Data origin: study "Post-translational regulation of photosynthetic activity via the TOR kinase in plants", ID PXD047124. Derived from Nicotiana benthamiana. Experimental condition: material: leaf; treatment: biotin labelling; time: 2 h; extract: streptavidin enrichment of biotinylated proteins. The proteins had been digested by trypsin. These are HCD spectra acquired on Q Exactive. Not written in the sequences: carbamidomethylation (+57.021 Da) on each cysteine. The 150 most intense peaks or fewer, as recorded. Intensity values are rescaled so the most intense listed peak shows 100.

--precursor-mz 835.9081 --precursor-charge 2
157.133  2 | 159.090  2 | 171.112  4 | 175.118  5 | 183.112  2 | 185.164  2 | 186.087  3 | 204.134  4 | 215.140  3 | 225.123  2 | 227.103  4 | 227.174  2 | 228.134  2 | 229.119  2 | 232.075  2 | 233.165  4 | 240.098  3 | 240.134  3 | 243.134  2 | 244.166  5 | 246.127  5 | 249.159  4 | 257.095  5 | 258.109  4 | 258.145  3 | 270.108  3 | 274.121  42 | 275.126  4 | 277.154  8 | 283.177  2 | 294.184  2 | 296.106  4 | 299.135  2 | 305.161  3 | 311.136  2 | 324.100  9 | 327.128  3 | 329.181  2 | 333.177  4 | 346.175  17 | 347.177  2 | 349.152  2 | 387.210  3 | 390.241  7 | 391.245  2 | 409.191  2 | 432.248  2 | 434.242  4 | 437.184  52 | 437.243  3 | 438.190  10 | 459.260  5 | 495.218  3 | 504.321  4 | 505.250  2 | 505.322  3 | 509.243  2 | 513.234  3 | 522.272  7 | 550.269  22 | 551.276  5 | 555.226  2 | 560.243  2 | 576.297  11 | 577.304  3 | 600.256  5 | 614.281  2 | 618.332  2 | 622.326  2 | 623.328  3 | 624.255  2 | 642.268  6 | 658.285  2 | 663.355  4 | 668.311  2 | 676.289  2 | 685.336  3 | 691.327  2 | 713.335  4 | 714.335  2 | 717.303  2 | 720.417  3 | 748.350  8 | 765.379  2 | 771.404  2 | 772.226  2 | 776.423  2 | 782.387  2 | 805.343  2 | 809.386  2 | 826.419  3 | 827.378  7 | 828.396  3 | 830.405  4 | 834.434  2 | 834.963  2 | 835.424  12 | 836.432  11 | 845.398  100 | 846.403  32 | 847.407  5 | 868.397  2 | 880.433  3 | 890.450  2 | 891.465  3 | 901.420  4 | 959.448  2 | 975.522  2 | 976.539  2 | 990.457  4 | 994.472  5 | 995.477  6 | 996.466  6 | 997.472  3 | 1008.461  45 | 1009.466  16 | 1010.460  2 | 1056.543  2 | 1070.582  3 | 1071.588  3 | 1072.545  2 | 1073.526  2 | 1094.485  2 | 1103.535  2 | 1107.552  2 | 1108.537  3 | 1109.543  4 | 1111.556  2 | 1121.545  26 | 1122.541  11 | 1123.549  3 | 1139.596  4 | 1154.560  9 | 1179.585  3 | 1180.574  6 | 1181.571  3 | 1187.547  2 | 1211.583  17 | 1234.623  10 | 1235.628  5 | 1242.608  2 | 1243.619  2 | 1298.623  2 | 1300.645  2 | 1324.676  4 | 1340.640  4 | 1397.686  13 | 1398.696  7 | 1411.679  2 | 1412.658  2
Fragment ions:
* 204.134 = y2 +GK
* 333.177 = y3 +E
* 432.248 = y4 +V
* 576.297 = y6 +GS
* 691.327 = y7 +D
* 748.350 = y8 +G
* 845.398 = y9 +P
* 1008.461 = y10 +Y
* 1121.545 = y11 +L
* 1234.623 = y12 +I
* 1397.686 = y13 +Y
* 274.121 = b2 +IC
* 437.184 = b3 +Y
* 550.269 = b4 +I
* 663.355 = b5 +L
* 826.419 = b6 +Y
* 990.457 = y10-H2O
* 1103.535 = y11-H2O
* 246.127 = a2
* 409.191 = a3
* 522.272 = a4
* 227.174 = int. IL
* 229.119 = int. VE
* 249.159 = int. YI-CO
* 270.108 = int. PGD
* 277.154 = int. YI
* 296.106 = int. CY-CO
* 324.100 = int. CY
* 327.128 = int. PGDG
* 390.241 = int. YIL
* 513.234 = int. PGDGSV
* 275.126 = b2 13C
* 391.245 = int. YIL 13C
* 438.190 = b3 13C
* 551.276 = b4 13C
* 577.304 = y6 13C
* 846.403 = y9 13C
* 847.407 = y9 13C2
* 1009.466 = y10 13C
* 1122.541 = y11 13C
* 1123.549 = y11 13C2
* 1235.628 = y12 13C
* 1398.696 = y13 13C
Suggested sequence: ICYILYPGDGSVEGK
Conf.: 0.99
Formula: C75H115N17O24S | Theoretical neutral mass: 1669.8022 Da | Mass error: -0.3 ppm | Intensity explained: 60% | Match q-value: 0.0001 | Measured neutral mass: 1669.802 Da | Stretches of unproven order: I1-C2, G10-S11, G14-K15